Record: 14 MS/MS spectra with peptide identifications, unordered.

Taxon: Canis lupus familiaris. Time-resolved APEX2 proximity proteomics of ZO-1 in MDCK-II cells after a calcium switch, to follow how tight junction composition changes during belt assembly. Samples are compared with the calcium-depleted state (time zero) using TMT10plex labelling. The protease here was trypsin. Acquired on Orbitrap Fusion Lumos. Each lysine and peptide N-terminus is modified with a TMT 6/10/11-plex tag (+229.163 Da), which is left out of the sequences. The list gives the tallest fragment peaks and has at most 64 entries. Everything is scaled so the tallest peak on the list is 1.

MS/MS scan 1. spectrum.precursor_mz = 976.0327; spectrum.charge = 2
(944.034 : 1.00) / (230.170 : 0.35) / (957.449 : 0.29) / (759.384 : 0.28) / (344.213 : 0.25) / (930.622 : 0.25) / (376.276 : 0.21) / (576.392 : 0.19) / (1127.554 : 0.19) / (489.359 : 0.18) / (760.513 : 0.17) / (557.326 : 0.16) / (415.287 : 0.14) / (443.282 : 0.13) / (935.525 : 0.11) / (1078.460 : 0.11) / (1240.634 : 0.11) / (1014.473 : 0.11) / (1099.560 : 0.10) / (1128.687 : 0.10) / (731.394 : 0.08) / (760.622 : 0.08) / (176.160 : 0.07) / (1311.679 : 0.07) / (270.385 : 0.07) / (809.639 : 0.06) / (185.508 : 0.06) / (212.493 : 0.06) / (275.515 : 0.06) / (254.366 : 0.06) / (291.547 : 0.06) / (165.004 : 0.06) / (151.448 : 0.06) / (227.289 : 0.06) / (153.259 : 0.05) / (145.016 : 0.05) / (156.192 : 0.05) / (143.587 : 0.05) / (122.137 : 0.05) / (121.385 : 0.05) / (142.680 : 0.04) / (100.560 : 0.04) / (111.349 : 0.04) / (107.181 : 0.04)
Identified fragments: 376.276: y1 +K, 489.359: y2 +L, 576.392: y3 +S, 760.513: y5 +LA, 930.622: y7 +GI, 344.213: b1 +N, 443.282: b2 +V, 557.326: b3 +N, 759.384: b5 +SD, 1078.460: b8 +M(ox)DG, 1128.687: y9-CH4SO, 957.449: b7-CH4SO, 1014.473: b8-CH4SO, 1127.554: b9-CH4SO, 1240.634: b10-CH4SO, 1311.679: b11-CH4SO, 415.287: a2, 731.394: a5, 944.034: prec-CH4SO++, 230.170: tag ion
ID: NVNSDM(ox)DGILASLK
Posterior probability: 0.99
Modifications: oxidation on M6; Formula: C77[13C]8H145N19[15N]2O28S; Calculated monoisotopic mass: 1950.0498 Da; Mass error: +0.6 ppm; Matched intensity: 75%; Bond coverage: 10 of 13; Protein: Trifunctional enzyme subunit alpha, mitochondrial (HADHA, A0A8C0RD03); Protein positions: 647-660

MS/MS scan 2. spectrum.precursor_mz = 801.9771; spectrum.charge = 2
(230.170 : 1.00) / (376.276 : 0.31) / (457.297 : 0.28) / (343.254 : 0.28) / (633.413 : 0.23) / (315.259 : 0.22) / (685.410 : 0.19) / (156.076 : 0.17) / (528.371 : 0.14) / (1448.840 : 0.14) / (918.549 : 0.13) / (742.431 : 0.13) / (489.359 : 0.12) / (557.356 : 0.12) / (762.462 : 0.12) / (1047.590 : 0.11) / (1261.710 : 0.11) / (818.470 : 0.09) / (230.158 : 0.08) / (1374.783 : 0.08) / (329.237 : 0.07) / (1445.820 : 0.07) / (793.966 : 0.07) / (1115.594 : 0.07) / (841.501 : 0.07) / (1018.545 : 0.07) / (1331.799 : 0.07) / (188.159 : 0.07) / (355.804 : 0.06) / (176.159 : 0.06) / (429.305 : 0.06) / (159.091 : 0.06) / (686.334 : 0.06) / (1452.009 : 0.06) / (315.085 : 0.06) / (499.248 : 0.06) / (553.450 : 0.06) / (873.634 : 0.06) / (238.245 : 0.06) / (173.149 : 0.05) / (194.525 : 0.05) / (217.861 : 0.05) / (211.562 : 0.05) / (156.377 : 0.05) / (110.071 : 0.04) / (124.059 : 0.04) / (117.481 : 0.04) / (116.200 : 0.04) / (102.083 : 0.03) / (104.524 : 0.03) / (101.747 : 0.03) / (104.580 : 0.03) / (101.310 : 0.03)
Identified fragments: 376.276: y1 +K, 489.359: y2 +L, 633.413: y4 +GS, 762.462: y5 +E, 918.549: y7 +GV, 1047.590: y8 +E, 343.254: b1 +I, 457.297: b2 +N, 685.410: b4 +VE, 742.431: b5 +G, 841.501: b6 +V, 315.259: a1, 429.305: a2, 528.371: a3, 230.170: tag ion
ID: INVEGVEGSLK
Posterior probability: 0.99
Modifications: only the fixed ones; Formula: C65[13C]8H125N15[15N]2O22; Calculated monoisotopic mass: 1601.9394 Da; Mass error: +0.1 ppm; Matched intensity: 58%; Bond coverage: 9 of 10; Protein: AHNAK nucleoprotein (AHNAK, A0A8C0MJ24); Protein positions: 3639-3649

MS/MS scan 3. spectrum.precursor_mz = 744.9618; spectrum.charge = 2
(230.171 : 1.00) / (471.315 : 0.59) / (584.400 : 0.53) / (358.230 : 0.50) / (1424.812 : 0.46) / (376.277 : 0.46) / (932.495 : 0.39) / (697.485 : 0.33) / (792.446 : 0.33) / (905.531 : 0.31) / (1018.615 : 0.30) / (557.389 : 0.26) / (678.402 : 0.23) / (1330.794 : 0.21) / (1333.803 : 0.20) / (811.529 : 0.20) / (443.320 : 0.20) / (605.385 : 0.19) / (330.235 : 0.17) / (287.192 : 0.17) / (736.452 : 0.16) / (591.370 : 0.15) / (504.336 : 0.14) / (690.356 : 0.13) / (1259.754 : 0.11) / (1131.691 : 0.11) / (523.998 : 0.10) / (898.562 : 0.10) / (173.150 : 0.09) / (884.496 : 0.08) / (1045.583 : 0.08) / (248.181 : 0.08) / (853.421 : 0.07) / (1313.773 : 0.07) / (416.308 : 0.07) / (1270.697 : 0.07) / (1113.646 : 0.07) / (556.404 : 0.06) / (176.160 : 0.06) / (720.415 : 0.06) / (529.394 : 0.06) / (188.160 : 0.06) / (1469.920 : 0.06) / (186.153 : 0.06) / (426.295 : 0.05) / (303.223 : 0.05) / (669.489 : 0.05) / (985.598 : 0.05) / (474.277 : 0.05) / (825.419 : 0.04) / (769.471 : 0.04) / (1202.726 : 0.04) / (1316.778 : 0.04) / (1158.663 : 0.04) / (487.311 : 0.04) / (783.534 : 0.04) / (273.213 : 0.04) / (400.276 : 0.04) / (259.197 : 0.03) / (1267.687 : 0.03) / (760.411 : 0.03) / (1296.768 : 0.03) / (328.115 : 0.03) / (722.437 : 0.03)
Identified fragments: 376.277: y1 +K, 504.336: y2 +Q, 591.370: y3 +S, 678.402: y4 +S, 792.446: y5 +N, 905.531: y6 +L, 1018.615: y7 +L, 1131.691: y8 +I, 1202.726: y9 +A, 287.192: b1 +G, 358.230: b2 +A, 471.315: b3 +I, 584.400: b4 +L, 697.485: b5 +L, 811.529: b6 +N, 898.562: b7 +S, 985.598: b8 +S, 1113.646: b9 +Q, 487.311: y2-NH3, 259.197: a1, 330.235: a2, 443.320: a3, 556.404: a4, 669.489: a5, 783.534: a6, 736.452: prec-NH3++, 230.171: tag ion
ID: GAILLNSSQK
Posterior probability: 0.99
Modifications: only the fixed ones; Formula: C60[13C]8H119N15[15N]2O19; Calculated monoisotopic mass: 1487.9077 Da; Mass error: +0.9 ppm; Matched intensity: 64%; Bond coverage: 9 of 9

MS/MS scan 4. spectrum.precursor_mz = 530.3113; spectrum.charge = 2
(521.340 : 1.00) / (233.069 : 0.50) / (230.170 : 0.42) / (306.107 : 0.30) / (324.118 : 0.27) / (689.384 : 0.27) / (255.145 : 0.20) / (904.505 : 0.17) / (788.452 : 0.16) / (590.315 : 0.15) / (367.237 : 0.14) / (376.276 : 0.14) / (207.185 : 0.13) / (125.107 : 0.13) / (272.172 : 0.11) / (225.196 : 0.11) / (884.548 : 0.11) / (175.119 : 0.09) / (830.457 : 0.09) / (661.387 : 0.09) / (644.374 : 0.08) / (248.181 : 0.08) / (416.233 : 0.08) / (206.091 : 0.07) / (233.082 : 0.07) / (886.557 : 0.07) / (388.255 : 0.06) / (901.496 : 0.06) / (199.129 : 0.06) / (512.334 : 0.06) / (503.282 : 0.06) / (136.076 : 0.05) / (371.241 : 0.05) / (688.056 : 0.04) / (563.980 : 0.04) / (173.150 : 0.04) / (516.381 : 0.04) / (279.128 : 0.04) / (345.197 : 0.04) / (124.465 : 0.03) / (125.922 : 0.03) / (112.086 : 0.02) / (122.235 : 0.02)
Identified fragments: 175.119: y1 +R, 272.172: y2 +P, 371.241: y3 +V, 644.374: y6 +SSV, 503.282: b2 +WS, 590.315: b3 +S, 689.384: b4 +V, 788.452: b5 +V, 255.145: y2-NH3, 388.255: a1, 661.387: a4, 112.086: imm R-NH3, 230.170: tag ion
ID: WSSVVPR
Posterior probability: 0.99
Modifications: only the fixed ones; Formula: C46[13C]4H79N12[15N]O12; Calculated monoisotopic mass: 1058.6076 Da; Mass error: +0.5 ppm; Matched intensity: 31%; Bond coverage: 6 of 6

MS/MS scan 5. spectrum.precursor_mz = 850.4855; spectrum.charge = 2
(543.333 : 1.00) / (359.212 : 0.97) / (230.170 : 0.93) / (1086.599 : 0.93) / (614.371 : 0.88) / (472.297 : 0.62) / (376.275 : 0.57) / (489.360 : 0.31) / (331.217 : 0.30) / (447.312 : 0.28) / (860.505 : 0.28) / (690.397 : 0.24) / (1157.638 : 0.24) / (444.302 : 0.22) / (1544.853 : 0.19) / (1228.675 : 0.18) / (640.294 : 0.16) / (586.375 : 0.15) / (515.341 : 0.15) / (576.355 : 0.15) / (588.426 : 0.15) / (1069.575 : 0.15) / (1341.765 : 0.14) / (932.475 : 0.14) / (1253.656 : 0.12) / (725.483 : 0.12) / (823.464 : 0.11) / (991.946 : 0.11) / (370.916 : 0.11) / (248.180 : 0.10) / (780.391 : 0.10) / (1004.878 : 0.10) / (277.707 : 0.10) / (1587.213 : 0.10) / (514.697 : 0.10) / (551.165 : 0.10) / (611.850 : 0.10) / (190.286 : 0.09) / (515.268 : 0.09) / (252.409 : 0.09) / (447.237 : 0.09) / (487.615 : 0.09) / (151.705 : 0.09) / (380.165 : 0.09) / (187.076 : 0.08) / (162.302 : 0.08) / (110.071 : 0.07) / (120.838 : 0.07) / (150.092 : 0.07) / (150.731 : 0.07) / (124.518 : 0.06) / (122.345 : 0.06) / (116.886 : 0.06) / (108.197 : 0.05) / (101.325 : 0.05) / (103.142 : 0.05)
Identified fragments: 376.275: y1 +K, 447.312: y2 +A, 576.355: y3 +E, 690.397: y4 +N, 860.505: y6 +GL, 1086.599: y8 +PE, 1157.638: y9 +A, 1228.675: y10 +A, 1341.765: y11 +I, 359.212: b1 +E, 472.297: b2 +I, 543.333: b3 +A, 614.371: b4 +A, 1253.656: b10, 1069.575: y8-NH3, 331.217: a1, 444.302: a2, 515.341: a3, 586.375: a4, 640.294: PEGLNE internal, 230.170: tag ion
ID: EIAAPEGLNEAK
Posterior probability: 0.99
Modifications: only the fixed ones; Formula: C69[13C]8H128N16[15N]2O24; Calculated monoisotopic mass: 1698.9558 Da; Mass error: +0.4 ppm; Matched intensity: 72%; Bond coverage: 9 of 11

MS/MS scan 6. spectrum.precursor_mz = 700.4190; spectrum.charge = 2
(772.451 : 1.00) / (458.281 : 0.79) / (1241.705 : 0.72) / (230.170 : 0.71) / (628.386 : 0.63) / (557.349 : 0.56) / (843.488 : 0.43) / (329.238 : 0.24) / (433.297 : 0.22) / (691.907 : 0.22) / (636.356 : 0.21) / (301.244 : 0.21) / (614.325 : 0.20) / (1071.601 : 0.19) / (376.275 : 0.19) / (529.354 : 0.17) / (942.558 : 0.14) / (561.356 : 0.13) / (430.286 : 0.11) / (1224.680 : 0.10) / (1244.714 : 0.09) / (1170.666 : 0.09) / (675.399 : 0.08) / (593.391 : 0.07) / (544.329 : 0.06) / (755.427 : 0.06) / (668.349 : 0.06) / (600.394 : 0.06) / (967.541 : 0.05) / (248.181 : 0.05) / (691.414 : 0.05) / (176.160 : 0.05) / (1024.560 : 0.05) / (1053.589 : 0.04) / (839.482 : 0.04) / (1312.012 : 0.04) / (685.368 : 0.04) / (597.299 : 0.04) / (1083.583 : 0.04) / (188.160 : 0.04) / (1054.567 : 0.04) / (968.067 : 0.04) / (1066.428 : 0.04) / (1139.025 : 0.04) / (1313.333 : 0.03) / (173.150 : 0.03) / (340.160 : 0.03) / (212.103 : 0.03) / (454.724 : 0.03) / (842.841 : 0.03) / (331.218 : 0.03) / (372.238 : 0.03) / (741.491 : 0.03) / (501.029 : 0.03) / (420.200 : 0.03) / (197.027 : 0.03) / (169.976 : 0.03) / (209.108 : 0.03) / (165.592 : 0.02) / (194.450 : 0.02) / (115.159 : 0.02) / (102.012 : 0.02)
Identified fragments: 376.275: y1 +K, 433.297: y2 +G, 561.356: y3 +Q, 675.399: y4 +N, 772.451: y5 +P, 843.488: y6 +A, 942.558: y7 +V, 1071.601: y8 +E, 329.238: b1 +V, 458.281: b2 +E, 557.349: b3 +V, 628.386: b4 +A, 839.482: b6 +PN, 967.541: b7 +Q, 1024.560: b8 +G, 544.329: y3-NH3, 755.427: y5-NH3, 1053.589: y8-H2O, 1054.567: y8-NH3, 301.244: a1, 430.286: a2, 529.354: a3, 600.394: a4, 691.414: prec-H2O++, 691.907: prec-NH3++, 212.103: PN internal, 340.160: PNQ internal, 230.170: tag ion
ID: VEVAPNQGK
Posterior probability: 0.99
Modifications: only the fixed ones; Formula: C56[13C]8H108N14[15N]2O18; Calculated monoisotopic mass: 1398.8237 Da; Mass error: -0.2 ppm; Matched intensity: 73%; Bond coverage: 8 of 8; Protein: Ribosome-binding protein 1 (RRBP1, Q28298)

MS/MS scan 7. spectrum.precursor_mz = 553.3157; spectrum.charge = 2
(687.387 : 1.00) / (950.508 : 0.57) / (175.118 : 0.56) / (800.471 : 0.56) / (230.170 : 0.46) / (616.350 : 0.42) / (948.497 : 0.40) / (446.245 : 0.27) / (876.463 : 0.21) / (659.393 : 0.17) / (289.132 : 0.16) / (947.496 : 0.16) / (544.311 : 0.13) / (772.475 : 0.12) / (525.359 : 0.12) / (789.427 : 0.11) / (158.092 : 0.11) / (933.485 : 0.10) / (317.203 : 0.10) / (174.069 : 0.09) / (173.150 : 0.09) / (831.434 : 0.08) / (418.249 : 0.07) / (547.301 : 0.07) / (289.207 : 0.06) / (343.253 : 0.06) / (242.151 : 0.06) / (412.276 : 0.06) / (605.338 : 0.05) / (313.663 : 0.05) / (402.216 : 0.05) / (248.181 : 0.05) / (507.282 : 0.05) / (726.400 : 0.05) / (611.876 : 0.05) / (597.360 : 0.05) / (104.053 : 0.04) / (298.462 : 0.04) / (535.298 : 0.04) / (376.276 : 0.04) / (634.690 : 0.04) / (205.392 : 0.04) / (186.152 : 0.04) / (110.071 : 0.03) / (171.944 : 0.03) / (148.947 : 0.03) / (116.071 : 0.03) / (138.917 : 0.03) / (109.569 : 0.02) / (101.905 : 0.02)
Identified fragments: 175.118: y1 +R, 547.301: y5, 789.427: y7 +EL, 317.203: b1 +S, 446.245: b2 +E, 616.350: b4 +LG, 687.387: b5 +A, 800.471: b6 +L, 158.092: y1-NH3, 289.132: y2-NH3, 402.216: y3-NH3, 289.207: a1, 418.249: a2, 659.393: a5, 772.475: a6, 544.311: prec-H2O++, 242.151: LGA internal, 104.053: imm M, 230.170: tag ion
ID: SELGALMR
Posterior probability: 0.99
Modifications: only the fixed ones; Formula: C44[13C]4H85N12[15N]O14S; Calculated monoisotopic mass: 1104.6164 Da; Mass error: +0.4 ppm; Matched intensity: 62%; Bond coverage: 7 of 7; Protein: Ubiquitin carboxyl-terminal hydrolase (USP4, A0A8C0NH91); Protein positions: 18-25

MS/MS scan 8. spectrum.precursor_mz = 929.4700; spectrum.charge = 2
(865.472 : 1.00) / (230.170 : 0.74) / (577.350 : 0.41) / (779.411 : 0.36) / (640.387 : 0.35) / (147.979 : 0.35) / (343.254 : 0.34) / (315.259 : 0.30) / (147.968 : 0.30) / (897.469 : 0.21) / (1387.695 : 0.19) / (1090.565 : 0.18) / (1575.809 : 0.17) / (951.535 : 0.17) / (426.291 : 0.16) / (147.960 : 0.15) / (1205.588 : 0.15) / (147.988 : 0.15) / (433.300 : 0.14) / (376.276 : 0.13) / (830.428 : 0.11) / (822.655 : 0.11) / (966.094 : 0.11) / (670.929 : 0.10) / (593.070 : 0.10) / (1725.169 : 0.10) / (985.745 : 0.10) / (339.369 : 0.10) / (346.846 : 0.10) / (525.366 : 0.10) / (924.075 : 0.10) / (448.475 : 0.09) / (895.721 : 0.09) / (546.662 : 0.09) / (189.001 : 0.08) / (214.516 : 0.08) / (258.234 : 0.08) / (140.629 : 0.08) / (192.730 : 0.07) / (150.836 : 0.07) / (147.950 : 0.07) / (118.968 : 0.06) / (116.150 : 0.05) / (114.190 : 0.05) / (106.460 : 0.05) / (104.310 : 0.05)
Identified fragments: 376.276: y1 +K, 433.300: y2 +G, 577.350: y4 +GS, 779.411: y6 +SD, 343.254: b1 +I, 1090.565: y9-CH4SO, 1205.588: y10-CH4SO, 426.291: b2-CH4SO, 640.387: b4-CH4SO, 315.259: a1, 897.469: prec-CH4SO++, 230.170: tag ion
ID: IM(ox)VDM(ox)LDSDGSGK
Posterior probability: 0.90
Modifications: oxidation on M2 and oxidation on M5; Formula: C71[13C]8H134N16[15N]2O28S2; Calculated monoisotopic mass: 1856.9265 Da; Mass error: -0.6 ppm; Matched intensity: 43%; Bond coverage: 5 of 12; Protein: Calpain-2 catalytic subunit (CAPN2, A0A8C0SUD0); Protein positions: 579-591

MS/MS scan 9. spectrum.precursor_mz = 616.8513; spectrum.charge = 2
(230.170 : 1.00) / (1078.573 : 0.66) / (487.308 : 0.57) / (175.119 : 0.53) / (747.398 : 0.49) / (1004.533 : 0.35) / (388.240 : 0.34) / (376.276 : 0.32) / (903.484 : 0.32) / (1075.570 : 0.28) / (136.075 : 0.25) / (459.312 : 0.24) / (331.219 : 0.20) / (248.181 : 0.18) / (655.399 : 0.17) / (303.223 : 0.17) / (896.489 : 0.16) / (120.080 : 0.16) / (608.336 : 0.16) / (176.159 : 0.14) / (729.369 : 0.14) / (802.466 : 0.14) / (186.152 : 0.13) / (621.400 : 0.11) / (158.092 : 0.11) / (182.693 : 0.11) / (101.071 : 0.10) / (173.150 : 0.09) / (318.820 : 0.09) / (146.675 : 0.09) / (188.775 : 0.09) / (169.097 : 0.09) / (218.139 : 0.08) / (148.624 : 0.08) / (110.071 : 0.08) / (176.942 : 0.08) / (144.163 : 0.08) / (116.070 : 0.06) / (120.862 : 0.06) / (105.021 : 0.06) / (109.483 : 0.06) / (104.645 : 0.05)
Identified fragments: 175.119: y1 +R, 331.219: b1 +T, 388.240: b2 +G, 487.308: b3 +V, 655.399: b5 +PA, 802.466: b6 +F, 158.092: y1-NH3, 729.369: y6-NH3, 303.223: a1, 459.312: a3, 608.336: prec-NH3++, 101.071: imm Q, 120.080: imm F, 230.170: tag ion
ID: TGVPAFQQR
Posterior probability: 0.98
Modifications: only the fixed ones; Formula: C52[13C]4H90N15[15N]O15; Calculated monoisotopic mass: 1231.6876 Da; Mass error: +0.4 ppm; Matched intensity: 46%; Bond coverage: 6 of 8

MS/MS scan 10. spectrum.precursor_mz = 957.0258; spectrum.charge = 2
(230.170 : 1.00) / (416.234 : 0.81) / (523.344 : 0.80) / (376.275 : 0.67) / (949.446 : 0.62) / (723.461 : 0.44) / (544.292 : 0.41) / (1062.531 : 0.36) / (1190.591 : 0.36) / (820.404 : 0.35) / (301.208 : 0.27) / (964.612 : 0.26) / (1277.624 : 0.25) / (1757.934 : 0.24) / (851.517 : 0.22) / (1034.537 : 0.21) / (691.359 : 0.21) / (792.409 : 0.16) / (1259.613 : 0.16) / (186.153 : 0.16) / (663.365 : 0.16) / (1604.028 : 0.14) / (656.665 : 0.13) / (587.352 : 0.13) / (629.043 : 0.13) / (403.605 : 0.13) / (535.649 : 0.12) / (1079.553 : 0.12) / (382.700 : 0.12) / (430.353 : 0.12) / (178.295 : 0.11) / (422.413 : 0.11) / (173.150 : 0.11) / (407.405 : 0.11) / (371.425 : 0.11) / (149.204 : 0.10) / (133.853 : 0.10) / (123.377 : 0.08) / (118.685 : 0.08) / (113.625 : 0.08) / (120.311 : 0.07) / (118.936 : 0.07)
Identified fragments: 376.275: y1 +K, 523.344: y2 +F, 723.461: y4 +SI, 851.517: y5 +Q, 301.208: b1 +A, 416.234: b2 +D, 544.292: b3 +Q, 691.359: b4 +F, 820.404: b5 +E, 949.446: b6 +E, 1062.531: b7 +L, 1190.591: b8 +Q, 1277.624: b9 +S, 1259.613: b9-H2O, 663.365: a4, 792.409: a5, 1034.537: a7, 230.170: tag ion
ID: ADQFEELQSIFK
Posterior probability: 0.99
Modifications: only the fixed ones; Formula: C82[13C]8H139N17[15N]2O26; Calculated monoisotopic mass: 1912.0348 Da; Mass error: +1.2 ppm; Matched intensity: 72%; Bond coverage: 11 of 11; Protein: Nesprin-2 (SYNE2, A0A8C0PFU1); Protein positions: 3619-3630

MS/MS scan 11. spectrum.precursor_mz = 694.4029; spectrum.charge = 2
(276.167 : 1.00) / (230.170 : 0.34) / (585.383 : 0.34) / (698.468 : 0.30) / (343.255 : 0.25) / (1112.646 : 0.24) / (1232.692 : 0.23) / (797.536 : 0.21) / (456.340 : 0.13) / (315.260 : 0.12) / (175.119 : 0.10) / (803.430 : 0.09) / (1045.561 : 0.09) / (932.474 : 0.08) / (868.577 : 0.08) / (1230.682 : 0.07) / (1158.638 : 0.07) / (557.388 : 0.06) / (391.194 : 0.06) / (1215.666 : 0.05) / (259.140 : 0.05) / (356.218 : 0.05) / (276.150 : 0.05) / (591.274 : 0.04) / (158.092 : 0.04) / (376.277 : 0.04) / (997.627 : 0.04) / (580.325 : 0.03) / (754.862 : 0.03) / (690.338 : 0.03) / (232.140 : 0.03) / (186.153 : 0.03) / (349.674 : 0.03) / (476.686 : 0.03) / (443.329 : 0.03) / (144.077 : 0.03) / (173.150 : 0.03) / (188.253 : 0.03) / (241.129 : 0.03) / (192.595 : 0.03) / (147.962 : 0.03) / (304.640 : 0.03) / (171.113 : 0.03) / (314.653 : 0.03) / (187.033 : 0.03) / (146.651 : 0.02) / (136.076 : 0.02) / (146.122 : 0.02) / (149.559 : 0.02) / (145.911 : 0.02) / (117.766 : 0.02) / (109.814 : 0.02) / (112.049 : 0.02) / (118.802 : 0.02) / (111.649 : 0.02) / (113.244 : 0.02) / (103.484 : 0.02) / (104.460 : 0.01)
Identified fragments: 175.119: y1 +R, 276.167: y2 +T, 391.194: y3 +D, 591.274: y5 +AE, 690.338: y6 +V, 803.430: y7 +I, 932.474: y8 +E, 1045.561: y9 +L, 343.255: b1 +L, 456.340: b2 +L, 585.383: b3 +E, 698.468: b4 +I, 797.536: b5 +V, 868.577: b6 +A, 997.627: b7 +E, 1112.646: b8 +D, 158.092: y1-NH3, 259.140: y2-NH3, 315.260: a1, 557.388: a3, 171.113: VA internal, 356.218: LEI internal, 230.170: tag ion
ID: LLEIVAEDTR
Posterior probability: 0.99
Modifications: only the fixed ones; Formula: C58[13C]4H107N14[15N]O20; Calculated monoisotopic mass: 1386.7921 Da; Mass error: -0.6 ppm; Matched intensity: 75%; Bond coverage: 9 of 9

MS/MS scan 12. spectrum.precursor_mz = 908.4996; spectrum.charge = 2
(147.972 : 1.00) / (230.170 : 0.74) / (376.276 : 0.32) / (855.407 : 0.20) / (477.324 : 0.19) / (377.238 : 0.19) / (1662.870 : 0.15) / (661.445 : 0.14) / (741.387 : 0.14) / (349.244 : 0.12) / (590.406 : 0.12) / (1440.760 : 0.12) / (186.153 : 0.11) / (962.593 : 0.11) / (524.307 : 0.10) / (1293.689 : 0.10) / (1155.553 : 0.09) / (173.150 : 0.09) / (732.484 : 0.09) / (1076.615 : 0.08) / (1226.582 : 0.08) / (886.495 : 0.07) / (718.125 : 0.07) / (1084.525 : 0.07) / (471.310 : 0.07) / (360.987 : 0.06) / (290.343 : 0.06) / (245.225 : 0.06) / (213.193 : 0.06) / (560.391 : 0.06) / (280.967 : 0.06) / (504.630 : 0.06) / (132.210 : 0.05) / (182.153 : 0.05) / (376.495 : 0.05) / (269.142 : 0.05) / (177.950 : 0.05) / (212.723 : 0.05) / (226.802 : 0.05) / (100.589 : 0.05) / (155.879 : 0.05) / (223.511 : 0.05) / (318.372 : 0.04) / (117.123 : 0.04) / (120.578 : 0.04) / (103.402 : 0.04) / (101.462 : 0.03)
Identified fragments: 376.276: y1 +K, 477.324: y2 +T, 590.406: y3 +L, 661.445: y4 +A, 732.484: y5 +A, 1076.615: y8 +DTQ, 377.238: b1 +F, 524.307: b2 +F, 855.407: b5 +TDD, 1084.525: b7 +TQ, 1155.553: b8 +A, 1226.582: b9 +A, 349.244: a1, 230.170: tag ion
ID: FFTDDTQAALTK
Posterior probability: 0.99
Modifications: only the fixed ones; Formula: C77[13C]8H132N16[15N]2O25; Calculated monoisotopic mass: 1814.9820 Da; Mass error: +1.5 ppm; Matched intensity: 45%; Bond coverage: 9 of 11

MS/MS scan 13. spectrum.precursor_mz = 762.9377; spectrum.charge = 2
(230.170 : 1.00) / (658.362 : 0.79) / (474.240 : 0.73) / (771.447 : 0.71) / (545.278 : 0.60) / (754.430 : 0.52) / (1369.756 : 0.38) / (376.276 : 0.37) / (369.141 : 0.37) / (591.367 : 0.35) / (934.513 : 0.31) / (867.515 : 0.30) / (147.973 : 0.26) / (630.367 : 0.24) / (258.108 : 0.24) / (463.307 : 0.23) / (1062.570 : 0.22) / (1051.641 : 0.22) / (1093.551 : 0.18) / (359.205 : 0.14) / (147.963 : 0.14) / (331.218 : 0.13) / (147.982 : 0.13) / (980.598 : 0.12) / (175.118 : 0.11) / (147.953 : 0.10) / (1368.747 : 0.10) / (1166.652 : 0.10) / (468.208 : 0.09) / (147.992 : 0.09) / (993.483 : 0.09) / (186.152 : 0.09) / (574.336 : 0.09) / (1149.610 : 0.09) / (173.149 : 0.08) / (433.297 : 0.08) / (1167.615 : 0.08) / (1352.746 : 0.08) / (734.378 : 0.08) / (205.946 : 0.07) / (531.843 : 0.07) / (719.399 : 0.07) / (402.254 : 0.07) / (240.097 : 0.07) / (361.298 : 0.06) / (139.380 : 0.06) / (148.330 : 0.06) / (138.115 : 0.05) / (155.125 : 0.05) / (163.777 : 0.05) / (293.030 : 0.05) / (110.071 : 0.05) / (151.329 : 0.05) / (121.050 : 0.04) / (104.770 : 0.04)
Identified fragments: 376.276: y1 +K, 463.307: y2 +S, 591.367: y3 +Q, 754.430: y4 +Y, 867.515: y5 +L, 980.598: y6 +L, 1051.641: y7 +A, 474.240: b2 +ED, 545.278: b3 +A, 658.362: b4 +L, 771.447: b5 +L, 934.513: b6 +Y, 1062.570: b7 +Q, 1149.610: b8 +S, 574.336: y3-NH3, 331.218: a1, 630.367: a4, 230.170: tag ion
ID: EDALLYQSK
Posterior probability: 0.99
Modifications: only the fixed ones; Formula: C63[13C]8H115N13[15N]2O21; Calculated monoisotopic mass: 1523.8601 Da; Mass error: +0.5 ppm; Matched intensity: 64%; Bond coverage: 7 of 8; Protein: Emerin (EMD, A0A8P0TKG1); Protein positions: 200-208

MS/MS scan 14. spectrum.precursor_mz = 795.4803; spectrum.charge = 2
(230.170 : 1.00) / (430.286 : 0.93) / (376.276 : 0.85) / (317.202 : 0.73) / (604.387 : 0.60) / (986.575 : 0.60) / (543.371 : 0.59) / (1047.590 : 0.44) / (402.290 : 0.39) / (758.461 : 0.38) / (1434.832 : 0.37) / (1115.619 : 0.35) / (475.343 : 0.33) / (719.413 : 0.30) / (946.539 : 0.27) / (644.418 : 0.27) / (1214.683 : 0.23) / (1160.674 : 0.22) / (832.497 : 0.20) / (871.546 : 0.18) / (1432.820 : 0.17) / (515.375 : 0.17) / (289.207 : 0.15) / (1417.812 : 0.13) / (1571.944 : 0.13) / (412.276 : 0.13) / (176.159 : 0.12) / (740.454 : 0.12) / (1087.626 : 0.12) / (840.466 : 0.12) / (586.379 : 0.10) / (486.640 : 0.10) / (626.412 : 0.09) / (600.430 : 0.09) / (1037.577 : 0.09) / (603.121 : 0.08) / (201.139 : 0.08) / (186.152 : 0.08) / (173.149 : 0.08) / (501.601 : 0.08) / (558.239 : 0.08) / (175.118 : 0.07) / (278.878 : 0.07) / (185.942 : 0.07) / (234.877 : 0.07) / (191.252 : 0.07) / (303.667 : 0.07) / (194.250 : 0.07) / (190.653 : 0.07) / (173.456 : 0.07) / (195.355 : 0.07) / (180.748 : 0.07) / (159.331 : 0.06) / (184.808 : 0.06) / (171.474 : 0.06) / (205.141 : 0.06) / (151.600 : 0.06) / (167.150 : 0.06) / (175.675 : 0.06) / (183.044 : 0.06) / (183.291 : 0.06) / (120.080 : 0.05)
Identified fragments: 376.276: y1 +K, 475.343: y2 +V, 604.387: y3 +E, 719.413: y4 +D, 832.497: y5 +L, 946.539: y6 +N, 1047.590: y7 +T, 1160.674: y8 +L, 317.202: b1 +S, 430.286: b2 +L, 543.371: b3 +L, 644.418: b4 +T, 758.461: b5 +N, 871.546: b6 +L, 986.575: b7 +D, 1115.619: b8 +E, 1214.683: b9 +V, 586.379: y3-H2O, 412.276: b2-H2O, 626.412: b4-H2O, 740.454: b5-H2O, 289.207: a1, 402.290: a2, 515.375: a3, 1087.626: a8, 230.170: tag ion
ID: SLLTNLDEVK
Posterior probability: 0.99
Modifications: only the fixed ones; Formula: C65[13C]8H126N14[15N]2O22; Calculated monoisotopic mass: 1588.9442 Da; Mass error: +1.2 ppm; Matched intensity: 75%; Bond coverage: 9 of 9; Protein: Programmed cell death 6-interacting protein (PDCD6IP, A0A8C0PIN7); Protein positions: 554-563